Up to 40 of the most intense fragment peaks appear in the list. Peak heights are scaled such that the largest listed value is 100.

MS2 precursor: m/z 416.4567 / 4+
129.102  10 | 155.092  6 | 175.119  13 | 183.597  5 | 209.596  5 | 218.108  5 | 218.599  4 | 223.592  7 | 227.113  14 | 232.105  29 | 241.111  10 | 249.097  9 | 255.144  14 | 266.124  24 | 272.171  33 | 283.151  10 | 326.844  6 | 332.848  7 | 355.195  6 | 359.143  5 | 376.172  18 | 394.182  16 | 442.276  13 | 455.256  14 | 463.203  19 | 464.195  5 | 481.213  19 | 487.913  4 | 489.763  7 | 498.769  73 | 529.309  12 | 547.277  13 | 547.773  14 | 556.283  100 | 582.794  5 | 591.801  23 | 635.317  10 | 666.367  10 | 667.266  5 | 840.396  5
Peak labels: 175.119 y1, 232.105 b4-H2O²⁺, 241.111 b4²⁺, 249.097 b2-NH3, 255.144 y2-NH3, 266.124 b2, 272.171 y2, 332.848 y9³⁺, 355.195 int SGIP, 376.172 b3-H2O, 394.182 b3, 442.276 y4, 455.256 y8²⁺, 463.203 b4-H2O, 481.213 b4, 489.763 y9-H2O²⁺, 498.769 y9²⁺, 529.309 y5, 547.277 y10-H2O²⁺, 547.773 y10-NH3²⁺, 556.283 y10²⁺, 582.794 y11-H2O²⁺, 591.801 y11²⁺, 635.317 y12²⁺, 666.367 y6
Proposed sequence: HQQSADSSRHSGIPR
P(correct): 99%
PTMs: none | Calculated mass: 1661.7982 Da | Error: -0.3 ppm

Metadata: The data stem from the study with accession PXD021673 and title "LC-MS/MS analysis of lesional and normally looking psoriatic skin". This sample is of Homo sapiens origin. Sample details: material: healthy skin; clinical group: healthy volunteer. Cleaved with trypsin. Mass spectrometer: Q Exactive. Fragmentation method: HCD.